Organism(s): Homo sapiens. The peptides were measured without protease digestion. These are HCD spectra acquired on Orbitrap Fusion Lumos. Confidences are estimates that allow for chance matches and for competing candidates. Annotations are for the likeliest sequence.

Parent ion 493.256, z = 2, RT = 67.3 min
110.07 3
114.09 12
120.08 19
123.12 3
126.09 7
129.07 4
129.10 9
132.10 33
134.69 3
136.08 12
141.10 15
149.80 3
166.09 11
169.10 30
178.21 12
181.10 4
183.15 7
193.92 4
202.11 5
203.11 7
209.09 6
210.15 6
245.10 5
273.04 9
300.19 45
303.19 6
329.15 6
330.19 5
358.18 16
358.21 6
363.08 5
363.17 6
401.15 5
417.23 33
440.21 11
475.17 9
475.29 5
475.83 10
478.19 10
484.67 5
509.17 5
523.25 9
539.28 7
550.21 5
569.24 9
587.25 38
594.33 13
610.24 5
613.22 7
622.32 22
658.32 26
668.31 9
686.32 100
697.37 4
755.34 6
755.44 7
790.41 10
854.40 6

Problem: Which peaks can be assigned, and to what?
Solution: b7 686.32, y3 300.19, b6 587.25, y1 132.10, a7 658.32, b7-CH4SO 622.32, b3 358.18, y1-H2O 114.09, int PIGGD 440.21, b9-CH4SO 790.41, b6-CH4SO 523.25, b6-H2O 569.24, b7-H2O 668.31, int PIGGDV 539.28, b9 854.40, int GGDV 329.15, b2 245.10, b2-CH4SO 181.10

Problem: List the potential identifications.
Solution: M[Oxidation]PIGGDVPAL
ID confidence: 99%

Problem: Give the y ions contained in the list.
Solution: y1 and y3.

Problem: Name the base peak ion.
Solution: m/z: 686.32 | Ion: b7 | Description: the first 7 residues (MPIGGDV), charge 1+

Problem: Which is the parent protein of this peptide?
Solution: Utrophin (UTRN, P46939), residues 2586 to 2595.

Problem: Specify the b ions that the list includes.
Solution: b2, b3, b6, b7 and b9.